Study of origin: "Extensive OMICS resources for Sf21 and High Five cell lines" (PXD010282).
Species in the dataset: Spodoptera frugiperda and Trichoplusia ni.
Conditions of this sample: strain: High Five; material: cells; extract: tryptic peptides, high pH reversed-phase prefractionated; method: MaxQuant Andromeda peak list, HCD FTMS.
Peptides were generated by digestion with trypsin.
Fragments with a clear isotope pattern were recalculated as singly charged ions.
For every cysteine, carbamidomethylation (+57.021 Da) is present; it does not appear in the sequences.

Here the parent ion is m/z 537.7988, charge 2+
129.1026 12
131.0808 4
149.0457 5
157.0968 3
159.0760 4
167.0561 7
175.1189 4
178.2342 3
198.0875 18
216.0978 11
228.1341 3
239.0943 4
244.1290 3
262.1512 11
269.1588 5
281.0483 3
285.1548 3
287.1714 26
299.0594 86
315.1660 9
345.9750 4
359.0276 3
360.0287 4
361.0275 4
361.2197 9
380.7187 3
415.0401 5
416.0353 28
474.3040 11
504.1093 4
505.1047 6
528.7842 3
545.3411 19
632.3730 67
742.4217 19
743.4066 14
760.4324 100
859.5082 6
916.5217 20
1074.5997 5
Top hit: ASGVQSALVSR - 99%
Formula: C44H79N15O16
Calculated monoisotopic mass: 1073.5829 Da
Backbone bonds with an ion: 9 of 10
From protein: Claspin-like (LOC113498472, A0A7E5W171)
Precursor neutral mass: 1073.583 Da
Residues whose order the peaks leave open: A1-S2
Peaks accounted for: 129.1026 int(GV-CO), 131.0808 a2+, 157.0968 int(GV), 159.0760 b2+, 175.1189 y1+, 198.0875 b3-H2O+, 216.0978 b3+, 228.1341 int(VQ), 244.1290 int(SGV), 262.1512 y2+, 285.1548 int(GVQ), 287.1714 a4+, 315.1660 b4+, 361.2197 y3+, 380.7187 y7++, 474.3040 y4+, 545.3411 y5+, 632.3730 y6+, 742.4217 y7-H2O+, 743.4066 y7-NH3+, 760.4324 y7+, 859.5082 y8+, 916.5217 y9+